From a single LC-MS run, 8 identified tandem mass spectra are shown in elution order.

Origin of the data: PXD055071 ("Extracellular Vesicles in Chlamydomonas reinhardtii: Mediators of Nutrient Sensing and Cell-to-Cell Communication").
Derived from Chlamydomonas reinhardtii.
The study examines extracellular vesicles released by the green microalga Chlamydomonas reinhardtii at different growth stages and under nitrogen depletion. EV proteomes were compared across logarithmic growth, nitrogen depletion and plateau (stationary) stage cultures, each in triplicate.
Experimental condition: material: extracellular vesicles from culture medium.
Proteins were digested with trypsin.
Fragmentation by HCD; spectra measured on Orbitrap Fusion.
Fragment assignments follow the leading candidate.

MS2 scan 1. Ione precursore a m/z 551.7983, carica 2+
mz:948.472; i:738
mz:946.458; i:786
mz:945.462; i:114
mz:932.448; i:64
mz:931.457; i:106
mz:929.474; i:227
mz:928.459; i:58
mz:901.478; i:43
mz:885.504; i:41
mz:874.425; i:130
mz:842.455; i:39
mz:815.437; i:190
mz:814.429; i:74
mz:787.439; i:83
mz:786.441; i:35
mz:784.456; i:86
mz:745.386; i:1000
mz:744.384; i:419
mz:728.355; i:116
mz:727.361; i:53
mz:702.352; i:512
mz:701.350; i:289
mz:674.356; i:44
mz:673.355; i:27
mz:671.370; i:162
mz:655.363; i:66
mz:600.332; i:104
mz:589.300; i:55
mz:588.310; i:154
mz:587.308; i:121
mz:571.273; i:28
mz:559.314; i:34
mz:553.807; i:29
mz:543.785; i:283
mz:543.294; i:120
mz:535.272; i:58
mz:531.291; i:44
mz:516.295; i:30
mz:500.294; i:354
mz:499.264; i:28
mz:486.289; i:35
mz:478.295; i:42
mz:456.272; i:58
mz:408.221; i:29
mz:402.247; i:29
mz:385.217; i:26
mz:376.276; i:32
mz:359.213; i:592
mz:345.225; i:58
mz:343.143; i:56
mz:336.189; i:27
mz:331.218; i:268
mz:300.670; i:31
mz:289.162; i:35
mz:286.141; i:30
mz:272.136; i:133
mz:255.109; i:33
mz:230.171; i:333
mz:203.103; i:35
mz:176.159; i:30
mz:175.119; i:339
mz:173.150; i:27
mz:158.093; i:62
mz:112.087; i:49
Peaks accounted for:
- R-NH3 immonium, 112.087
- y1-NH3+, 158.093
- y1+, 175.119
- cleaved tag, 230.171
- y2-NH3+, 272.136
- y2+, 289.162
- a1+, 331.218
- internal PMN, 343.143
- b1+, 359.213
- y3-NH3+, 385.217
- y3+, 402.247
- b2+, 456.272
- y4-NH3+, 499.264
- y4+, 516.295
- a3+, 559.314
- b3+, 587.308
- a4+, 673.355
- b4+, 701.350
- y6-NH3+, 727.361
- y6+, 744.384
- a5+, 786.441
- b5+, 814.429
Proposed sequence: [TMT6plex]-EPMNINR (99%)
Modified residues: a TMT 6/10/11-plex tag on the N-terminus
Precursor mass error: +1.5 ppm
Protein: Flagellar associated protein (CHLRE_02g077750v5, A0A2K3E094)

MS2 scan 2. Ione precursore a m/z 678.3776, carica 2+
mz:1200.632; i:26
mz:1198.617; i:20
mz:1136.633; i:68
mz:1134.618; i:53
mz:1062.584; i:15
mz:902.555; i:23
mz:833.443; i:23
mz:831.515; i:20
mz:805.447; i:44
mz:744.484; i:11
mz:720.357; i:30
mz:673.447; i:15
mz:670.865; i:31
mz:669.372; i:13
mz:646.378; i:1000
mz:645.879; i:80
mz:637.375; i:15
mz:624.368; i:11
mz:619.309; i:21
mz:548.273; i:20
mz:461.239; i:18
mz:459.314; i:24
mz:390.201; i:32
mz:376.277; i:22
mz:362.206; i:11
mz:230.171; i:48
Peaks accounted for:
- cleaved tag, 230.171
- a1+, 362.206
- y1+, 376.277
- b1+, 390.201
- y2-CH4SO+, 459.314
- b2+, 461.239
- b3+, 548.273
- b4+, 619.309
- precursor-CH4SO++, 646.378
- precursor-H2O++, 669.372
- y4-CH4SO+, 673.447
- b5+, 720.357
- y5-CH4SO+, 744.484
- a6+, 805.447
- y6-CH4SO+, 831.515
- b6+, 833.443
- y7-CH4SO+, 902.555
Proposed sequence: [TMT6plex]-C[Carbamidomethyl]ASATIM[Oxidation]K[TMT6plex] (90%)
Modified residues: a TMT 6/10/11-plex tag on the N-terminus, carbamidomethylation on C1, oxidation on M7 and a TMT 6/10/11-plex tag on K8
Precursor mass error: +3.8 ppm

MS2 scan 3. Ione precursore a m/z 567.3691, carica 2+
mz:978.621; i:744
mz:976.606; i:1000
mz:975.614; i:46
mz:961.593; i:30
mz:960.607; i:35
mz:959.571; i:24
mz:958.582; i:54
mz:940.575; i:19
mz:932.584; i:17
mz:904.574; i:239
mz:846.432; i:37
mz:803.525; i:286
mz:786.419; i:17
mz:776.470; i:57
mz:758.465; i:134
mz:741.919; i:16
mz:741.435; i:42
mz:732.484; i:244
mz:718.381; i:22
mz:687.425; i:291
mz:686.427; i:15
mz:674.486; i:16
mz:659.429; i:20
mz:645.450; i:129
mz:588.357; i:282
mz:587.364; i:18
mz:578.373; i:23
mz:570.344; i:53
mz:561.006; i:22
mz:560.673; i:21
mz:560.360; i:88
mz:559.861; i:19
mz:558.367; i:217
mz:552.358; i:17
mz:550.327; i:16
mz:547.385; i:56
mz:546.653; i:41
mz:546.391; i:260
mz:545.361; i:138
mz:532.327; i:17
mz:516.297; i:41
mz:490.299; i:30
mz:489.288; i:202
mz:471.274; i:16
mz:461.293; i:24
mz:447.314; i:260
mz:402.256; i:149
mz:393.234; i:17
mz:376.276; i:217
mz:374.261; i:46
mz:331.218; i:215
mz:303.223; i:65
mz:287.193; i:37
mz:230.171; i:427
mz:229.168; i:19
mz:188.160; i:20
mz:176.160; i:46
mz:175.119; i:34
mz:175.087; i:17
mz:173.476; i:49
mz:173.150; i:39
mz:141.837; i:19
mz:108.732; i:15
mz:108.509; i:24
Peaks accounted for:
- cleaved tag, 230.171
- a1+, 303.223
- b1+, 331.218
- a2+, 374.261
- y1+, 376.276
- b2+, 402.256
- y2+, 447.314
- a3+, 461.293
- b3-H2O+, 471.274
- b3+, 489.288
- precursor-H2O++, 558.367
- a4+, 560.360
- b4-H2O+, 570.344
- b4+, 588.357
- y4+, 645.450
- a5+, 659.429
- b5+, 687.425
- y5+, 732.484
- b6+, 758.465
- y6+, 803.525
Proposed sequence: [TMT6plex]-TASVVAK[TMT6plex] (99%)
Modified residues: a TMT 6/10/11-plex tag on the N-terminus and a TMT 6/10/11-plex tag on K7
Precursor mass error: +1.3 ppm
Protein: cGMP-dependent protein kinase (CPKG1, Q695H0)

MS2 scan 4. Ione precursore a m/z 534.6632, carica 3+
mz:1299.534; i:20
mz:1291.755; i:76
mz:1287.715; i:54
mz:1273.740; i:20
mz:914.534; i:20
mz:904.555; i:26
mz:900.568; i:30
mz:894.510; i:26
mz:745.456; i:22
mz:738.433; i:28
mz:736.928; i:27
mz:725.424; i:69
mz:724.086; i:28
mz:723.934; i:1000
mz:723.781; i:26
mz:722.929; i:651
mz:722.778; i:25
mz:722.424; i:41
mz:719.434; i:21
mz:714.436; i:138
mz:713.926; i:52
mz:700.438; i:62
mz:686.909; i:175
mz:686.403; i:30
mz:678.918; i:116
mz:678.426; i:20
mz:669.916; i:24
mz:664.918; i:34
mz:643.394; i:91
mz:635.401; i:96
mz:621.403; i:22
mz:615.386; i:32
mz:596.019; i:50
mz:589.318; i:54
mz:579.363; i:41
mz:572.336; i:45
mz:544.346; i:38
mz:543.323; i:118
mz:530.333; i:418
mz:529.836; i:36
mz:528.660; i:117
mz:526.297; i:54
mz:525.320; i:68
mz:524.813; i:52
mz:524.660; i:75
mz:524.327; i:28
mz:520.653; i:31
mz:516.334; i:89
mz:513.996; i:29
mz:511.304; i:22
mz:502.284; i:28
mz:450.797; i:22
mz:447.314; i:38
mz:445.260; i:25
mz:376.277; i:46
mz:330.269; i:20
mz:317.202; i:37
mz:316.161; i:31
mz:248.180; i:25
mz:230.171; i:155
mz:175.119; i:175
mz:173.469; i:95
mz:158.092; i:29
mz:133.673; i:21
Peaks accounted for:
- y1-NH3+, 158.092
- y1+, 175.119
- cleaved tag, 230.171
- y3-NH3+, 316.161
- b1+, 317.202
- b3+, 445.260
- y6++, 450.797
- b4+, 502.284
- y5-H2O+, 525.320
- y5-NH3+, 526.297
- precursor-H2O+++, 528.660
- b7++, 530.333
- y5+, 543.323
- y9++, 579.363
- b5+, 589.318
- b9++, 635.401
- y11++, 643.394
- b10-H2O++, 669.916
- b10++, 678.918
- b11++, 714.436
Proposed sequence: [TMT6plex]-SGAGSIK[TMT6plex]PISAR (99%)
Modified residues: a TMT 6/10/11-plex tag on the N-terminus and a TMT 6/10/11-plex tag on K7
Precursor mass error: +0.7 ppm
Protein: 1,3-beta-glucan synthase (CHLRE_03g198200v5, A0A2K3DYT3)

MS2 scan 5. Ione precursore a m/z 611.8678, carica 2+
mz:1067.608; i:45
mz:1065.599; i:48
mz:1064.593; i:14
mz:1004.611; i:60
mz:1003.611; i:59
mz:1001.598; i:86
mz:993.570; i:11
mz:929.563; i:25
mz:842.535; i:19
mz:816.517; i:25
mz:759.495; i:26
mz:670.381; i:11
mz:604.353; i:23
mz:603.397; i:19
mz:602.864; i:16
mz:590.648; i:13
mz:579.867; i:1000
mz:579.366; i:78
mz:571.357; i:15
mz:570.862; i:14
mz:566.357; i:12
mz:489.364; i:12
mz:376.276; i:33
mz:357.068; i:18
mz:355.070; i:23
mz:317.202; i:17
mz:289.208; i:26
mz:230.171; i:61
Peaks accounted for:
- cleaved tag, 230.171
- a1+, 289.208
- b1+, 317.202
- y1+, 376.276
- y2+, 489.364
- precursor-CH4SO++, 579.867
- precursor-H2O++, 602.864
- y3+, 603.397
- y5+, 759.495
- y6-CH4SO+, 842.535
Proposed sequence: [TMT6plex]-SM[Oxidation]GVNLK[TMT6plex] (90%)
Modified residues: a TMT 6/10/11-plex tag on the N-terminus, oxidation on M2 and a TMT 6/10/11-plex tag on K7
Precursor mass error: +4.4 ppm
Protein: Clp R domain-containing protein (CHLRE_43g760497v5, A0A2K3CMT5)

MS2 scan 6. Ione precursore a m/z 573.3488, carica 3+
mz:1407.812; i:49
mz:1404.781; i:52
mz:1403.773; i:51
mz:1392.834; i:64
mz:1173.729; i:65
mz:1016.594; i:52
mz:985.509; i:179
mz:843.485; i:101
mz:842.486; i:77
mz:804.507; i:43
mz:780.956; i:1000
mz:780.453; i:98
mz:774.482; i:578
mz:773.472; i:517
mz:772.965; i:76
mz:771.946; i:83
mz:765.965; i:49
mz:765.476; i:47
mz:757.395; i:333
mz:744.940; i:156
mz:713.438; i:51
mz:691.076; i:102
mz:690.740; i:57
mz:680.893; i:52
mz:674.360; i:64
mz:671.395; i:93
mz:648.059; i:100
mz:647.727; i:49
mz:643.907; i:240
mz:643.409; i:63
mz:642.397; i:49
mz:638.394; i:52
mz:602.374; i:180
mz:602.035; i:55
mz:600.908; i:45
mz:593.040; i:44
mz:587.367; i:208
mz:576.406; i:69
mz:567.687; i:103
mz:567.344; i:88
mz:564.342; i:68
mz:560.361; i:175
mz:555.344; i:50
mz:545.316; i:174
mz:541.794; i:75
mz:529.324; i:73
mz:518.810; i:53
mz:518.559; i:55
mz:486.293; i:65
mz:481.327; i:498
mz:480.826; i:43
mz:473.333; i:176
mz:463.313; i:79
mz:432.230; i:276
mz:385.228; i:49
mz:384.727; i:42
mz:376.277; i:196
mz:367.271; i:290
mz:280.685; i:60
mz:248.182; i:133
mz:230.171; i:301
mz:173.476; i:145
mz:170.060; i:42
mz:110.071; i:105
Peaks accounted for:
- cleaved tag, 230.171
- y2++, 367.271
- y1+, 376.277
- b2+, 432.230
- y4++, 481.327
- b3+, 545.316
- precursor-H2O+++, 567.344
- y6++, 587.367
- y7++, 643.907
- b5+, 757.395
- b7+, 985.509
- y6+, 1173.729
Proposed sequence: [TMT6plex]-SDIPDIDK[TMT6plex]K[TMT6plex] (98%)
Modified residues: a TMT 6/10/11-plex tag on the N-terminus, a TMT 6/10/11-plex tag on K8 and a TMT 6/10/11-plex tag on K9
Precursor mass error: +0.9 ppm
Protein: Autophagy-related protein (CHLRE_16g689650v5, A8JB85)

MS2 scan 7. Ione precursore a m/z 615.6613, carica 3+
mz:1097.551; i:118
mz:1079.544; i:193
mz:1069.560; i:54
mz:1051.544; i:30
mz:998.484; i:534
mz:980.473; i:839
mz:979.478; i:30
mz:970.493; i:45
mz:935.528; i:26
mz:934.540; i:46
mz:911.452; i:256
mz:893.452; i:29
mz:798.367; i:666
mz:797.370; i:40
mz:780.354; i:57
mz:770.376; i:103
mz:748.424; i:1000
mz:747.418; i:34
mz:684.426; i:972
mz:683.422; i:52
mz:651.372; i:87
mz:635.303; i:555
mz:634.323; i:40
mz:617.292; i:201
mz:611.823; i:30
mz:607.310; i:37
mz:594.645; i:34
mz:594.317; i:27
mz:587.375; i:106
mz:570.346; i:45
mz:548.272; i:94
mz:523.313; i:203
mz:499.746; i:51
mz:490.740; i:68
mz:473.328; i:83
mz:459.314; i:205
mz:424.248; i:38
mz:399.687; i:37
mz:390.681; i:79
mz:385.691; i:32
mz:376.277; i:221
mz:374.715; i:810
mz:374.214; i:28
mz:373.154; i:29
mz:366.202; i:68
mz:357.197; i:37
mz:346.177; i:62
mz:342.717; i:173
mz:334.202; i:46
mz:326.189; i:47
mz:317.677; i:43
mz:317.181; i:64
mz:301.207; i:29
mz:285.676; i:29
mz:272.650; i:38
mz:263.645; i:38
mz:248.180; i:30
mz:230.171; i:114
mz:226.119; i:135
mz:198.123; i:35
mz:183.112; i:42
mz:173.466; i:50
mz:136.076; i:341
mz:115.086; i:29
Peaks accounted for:
- Y immonium, 136.076
- internal PQ-CO, 198.123
- internal PQ, 226.119
- cleaved tag, 230.171
- b1+, 301.207
- y3-NH3++, 317.677
- y3++, 326.189
- y4-CH4SO++, 342.717
- y4-NH3++, 366.202
- internal PQM[Oxidation], 373.154
- y4++, 374.715
- y1+, 376.277
- y5++, 424.248
- y2-CH4SO+, 459.314
- y2+, 523.313
- b3+, 548.272
- y3-CH4SO+, 587.375
- a4+, 607.310
- b4-H2O+, 617.292
- b4+, 635.303
- y3+, 651.372
- y4-CH4SO+, 684.426
- y4+, 748.424
- a5+, 770.376
- b5-H2O+, 780.354
- b5+, 798.367
- b6+, 911.452
- a7+, 970.493
- b7-H2O+, 980.473
- b7+, 998.484
- a8+, 1069.560
- b8-H2O+, 1079.544
- b8+, 1097.551
Proposed sequence: [TMT6plex]-ASC[Carbamidomethyl]SYLSVPQM[Oxidation]K[TMT6plex] (99%)
Modified residues: a TMT 6/10/11-plex tag on the N-terminus, carbamidomethylation on C3, oxidation on M11 and a TMT 6/10/11-plex tag on K12
Precursor mass error: +2.3 ppm
Protein: EF-hand domain-containing protein (CHLRE_17g724750v5, A8J6L6)

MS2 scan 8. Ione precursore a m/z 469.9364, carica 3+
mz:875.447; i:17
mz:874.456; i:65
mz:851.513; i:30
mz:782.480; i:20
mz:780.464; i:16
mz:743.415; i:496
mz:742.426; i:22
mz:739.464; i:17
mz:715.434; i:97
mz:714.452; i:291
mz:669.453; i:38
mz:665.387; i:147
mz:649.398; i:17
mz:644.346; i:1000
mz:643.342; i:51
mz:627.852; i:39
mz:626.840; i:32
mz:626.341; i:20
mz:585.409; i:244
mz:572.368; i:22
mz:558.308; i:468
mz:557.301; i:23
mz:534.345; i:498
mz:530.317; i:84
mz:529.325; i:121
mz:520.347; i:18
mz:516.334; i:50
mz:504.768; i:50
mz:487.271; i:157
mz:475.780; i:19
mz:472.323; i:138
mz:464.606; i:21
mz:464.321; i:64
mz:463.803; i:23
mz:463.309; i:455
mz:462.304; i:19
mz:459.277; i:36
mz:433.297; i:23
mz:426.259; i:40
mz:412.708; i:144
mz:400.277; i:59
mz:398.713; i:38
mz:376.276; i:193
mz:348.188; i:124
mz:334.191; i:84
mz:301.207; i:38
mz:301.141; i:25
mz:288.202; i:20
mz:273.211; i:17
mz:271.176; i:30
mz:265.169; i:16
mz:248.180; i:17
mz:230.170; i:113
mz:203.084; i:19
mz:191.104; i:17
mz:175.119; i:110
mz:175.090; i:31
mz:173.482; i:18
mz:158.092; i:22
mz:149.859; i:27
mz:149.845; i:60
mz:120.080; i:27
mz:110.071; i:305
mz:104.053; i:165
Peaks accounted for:
- M immonium, 104.053
- internal MA-CO, 175.090
- internal MA, 203.084
- cleaved tag, 230.170
- a1+, 273.211
- b1+, 301.207
- y1+, 376.276
- b2+, 400.277
- y2+, 463.309
- y7++, 504.768
- y3-H2O+, 516.334
- y3+, 534.345
- b4-H2O+, 626.341
- b4+, 644.346
- y4+, 665.387
- b5+, 743.415
- b6+, 874.456
Proposed sequence: [TMT6plex]-AVEDVMASK[TMT6plex] (99%)
Modified residues: a TMT 6/10/11-plex tag on the N-terminus and a TMT 6/10/11-plex tag on K9
Precursor mass error: +2.0 ppm
Protein: 30S ribosomal protein 3, chloroplastic (CHLRE_02g083950v5, A8I8A3)